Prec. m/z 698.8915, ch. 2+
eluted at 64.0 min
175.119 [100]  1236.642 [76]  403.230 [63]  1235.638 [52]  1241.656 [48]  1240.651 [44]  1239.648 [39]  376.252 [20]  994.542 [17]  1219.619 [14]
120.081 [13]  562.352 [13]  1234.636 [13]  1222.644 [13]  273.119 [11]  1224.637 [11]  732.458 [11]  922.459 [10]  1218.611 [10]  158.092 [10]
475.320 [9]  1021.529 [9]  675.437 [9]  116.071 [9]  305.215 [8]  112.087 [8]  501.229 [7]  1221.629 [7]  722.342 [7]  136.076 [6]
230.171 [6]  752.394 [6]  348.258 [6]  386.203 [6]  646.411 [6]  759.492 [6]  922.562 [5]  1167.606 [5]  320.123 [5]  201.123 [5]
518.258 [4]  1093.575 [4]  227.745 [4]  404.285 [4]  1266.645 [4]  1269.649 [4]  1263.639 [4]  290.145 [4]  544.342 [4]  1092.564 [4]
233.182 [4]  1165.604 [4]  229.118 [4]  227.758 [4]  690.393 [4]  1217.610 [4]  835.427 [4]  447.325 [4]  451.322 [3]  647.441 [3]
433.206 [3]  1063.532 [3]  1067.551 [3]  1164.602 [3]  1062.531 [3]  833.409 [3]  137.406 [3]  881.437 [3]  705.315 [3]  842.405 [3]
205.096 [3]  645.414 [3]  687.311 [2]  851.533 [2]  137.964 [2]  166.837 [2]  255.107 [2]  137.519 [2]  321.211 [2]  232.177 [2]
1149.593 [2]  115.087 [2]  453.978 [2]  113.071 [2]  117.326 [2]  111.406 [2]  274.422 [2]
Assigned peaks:
- y1 +R, 175.119
- y2 +D, 290.145
- y3 +L, 403.230
- y4 +D, 518.258
- y6 +GF, 722.342
- y7 +L, 835.427
- y8 +S, 922.459
- y9 +V, 1021.529
- b1 +[TMTpro]-A, 376.252
- b2 +V, 475.320
- b3 +S, 562.352
- b4 +L, 675.437
- b5 +G, 732.458
- b7 +FD, 994.542
- y1-NH3, 158.092
- y2-NH3, 273.119
- y3-NH3, 386.203
- y4-NH3, 501.229
- y6-NH3, 705.315
- b3-H2O, 544.342
- a1, 348.258
- a2, 447.325
- a4, 647.441
- int. SL, 201.123
- int. GF, 205.096
- int. DL, 229.118
- int. GFD, 320.123
- int. LGFD, 433.206
- Imm-R-NH3, 112.087
- Imm-F, 120.081
- whole tag, 305.215
Peptide call: [TMTpro]-AVSLGFDLDR
Confidence: secure, 99%
Modified residues: a TMTpro tag on the N-terminus
Monoisotopic mass: 1395.7683 Da
Intensity explained: 44%
Bonds covered: 9 of 9
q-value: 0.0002
Protein: Protein-serine O-palmitoleoyltransferase porcupine (PORCN, Q9H237)
Organism: Homo sapiens
Order not fixed by the main ion series: none

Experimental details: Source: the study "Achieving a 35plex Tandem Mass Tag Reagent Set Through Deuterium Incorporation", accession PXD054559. Source organism: Homo sapiens. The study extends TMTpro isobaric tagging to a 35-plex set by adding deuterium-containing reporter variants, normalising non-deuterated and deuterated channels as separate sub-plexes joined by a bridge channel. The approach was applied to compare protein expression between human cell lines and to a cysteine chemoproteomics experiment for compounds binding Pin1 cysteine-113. Conditions of this sample: material: cells. Protease: trypsin. Fragmented by HCD.